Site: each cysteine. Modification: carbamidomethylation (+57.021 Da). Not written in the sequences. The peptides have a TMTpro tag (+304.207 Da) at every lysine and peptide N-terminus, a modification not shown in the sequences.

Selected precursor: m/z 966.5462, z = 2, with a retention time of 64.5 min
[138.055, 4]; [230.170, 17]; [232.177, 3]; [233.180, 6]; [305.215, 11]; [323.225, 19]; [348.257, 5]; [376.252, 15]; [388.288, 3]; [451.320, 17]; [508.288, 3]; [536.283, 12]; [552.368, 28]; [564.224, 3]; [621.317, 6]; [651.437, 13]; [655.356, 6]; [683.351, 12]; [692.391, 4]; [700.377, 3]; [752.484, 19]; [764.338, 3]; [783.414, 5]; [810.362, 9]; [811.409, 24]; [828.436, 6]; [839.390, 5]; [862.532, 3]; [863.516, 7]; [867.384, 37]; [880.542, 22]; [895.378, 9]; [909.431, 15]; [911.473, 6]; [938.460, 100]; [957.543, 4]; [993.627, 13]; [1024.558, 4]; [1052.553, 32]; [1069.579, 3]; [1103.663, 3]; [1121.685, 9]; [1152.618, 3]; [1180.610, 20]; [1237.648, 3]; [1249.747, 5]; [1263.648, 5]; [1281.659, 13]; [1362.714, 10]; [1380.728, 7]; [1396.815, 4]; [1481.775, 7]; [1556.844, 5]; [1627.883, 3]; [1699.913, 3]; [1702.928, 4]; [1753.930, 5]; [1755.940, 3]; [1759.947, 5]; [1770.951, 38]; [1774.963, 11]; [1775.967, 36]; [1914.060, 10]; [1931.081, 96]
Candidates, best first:
1. ACFQQIQTVTK: 99%
Calculated mass: 1931.0796 Da
Mass error: -0.9 ppm
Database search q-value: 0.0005
Peptide ends: one end was not made by the enzyme
Order not shown by the fragments: none
Annotation: 1052.553 -> b6, 552.368 -> y2, 811.409 -> b4, 880.542 -> y5, 1180.610 -> b7, 752.484 -> y4, 451.320 -> y1, 376.252 -> b1, 1281.659 -> b8, 993.627 -> y6, 651.437 -> y3, 683.351 -> b3, 536.283 -> b2, 305.215 -> intact tag, 1362.714 -> b9-18, 1121.685 -> y7, 1380.728 -> b9, 863.516 -> y5-17, 1481.775 -> b10, 655.356 -> a3, 348.257 -> a1, 1263.648 -> b8-18, 783.414 -> a4, 1249.747 -> y8, 1556.844 -> y10, 1024.558 -> a6, 957.543 -> parent-18^2, 1396.815 -> y9, 862.532 -> y5-18, 508.288 -> a2, 564.224 -> CFQQ internal, 1152.618 -> a7

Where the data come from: Taxonomy: Rattus norvegicus. Experimental condition: material: hippocampus; time: young adult (8 weeks old at start); tmt mix: ethanol gavage and water gavage rats; fraction: 11. Digestion of the proteins employed trypsin. Mass spectrometer: Q Exactive HF.